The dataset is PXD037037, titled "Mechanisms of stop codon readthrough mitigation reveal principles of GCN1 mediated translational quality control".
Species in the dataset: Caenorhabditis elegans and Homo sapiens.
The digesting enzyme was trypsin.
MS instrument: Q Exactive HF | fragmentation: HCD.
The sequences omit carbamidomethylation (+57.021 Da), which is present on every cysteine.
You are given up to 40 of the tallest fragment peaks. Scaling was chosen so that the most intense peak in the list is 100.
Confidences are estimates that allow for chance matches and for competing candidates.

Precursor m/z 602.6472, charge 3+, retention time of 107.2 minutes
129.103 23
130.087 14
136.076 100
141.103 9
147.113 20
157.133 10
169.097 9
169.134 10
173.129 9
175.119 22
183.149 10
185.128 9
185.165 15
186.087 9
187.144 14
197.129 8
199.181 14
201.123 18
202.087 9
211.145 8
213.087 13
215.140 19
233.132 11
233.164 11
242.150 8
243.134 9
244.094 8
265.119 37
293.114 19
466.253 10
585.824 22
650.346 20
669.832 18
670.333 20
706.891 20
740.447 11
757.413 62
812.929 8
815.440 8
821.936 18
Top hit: YETLELCRPVLAQ[Deamidated]GR
Estimated confidence: 0.65
Identified fragments:
129.103 23 ?
130.087 14 ?
136.076 100 Y immonium
141.103 9 ?
147.113 20 ?
157.133 10 internal LA-CO
169.097 9 ?
169.134 10 internal PV-CO
173.129 9 ?
175.119 22 y1
183.149 10 ?
185.128 9 internal LA
185.165 15 ?
186.087 9 ?
187.144 14 internal TL-CO
197.129 8 internal PV
199.181 14 ?
201.123 18 ?
202.087 9 ?
211.145 8 ?
213.087 13 ?
215.140 19 internal TL
233.132 11 ?
233.164 11 ?
242.150 8 ?
243.134 9 internal LE
244.094 8 ?
265.119 37 a2
293.114 19 b2
466.253 10 ?
585.824 22 y10^2
650.346 20 y11^2
669.832 18 ?
670.333 20 ?
706.891 20 y12^2
740.447 11 ?
757.413 62 y13^2
812.929 8 y14-H2O^2
815.440 8 ?
821.936 18 y14^2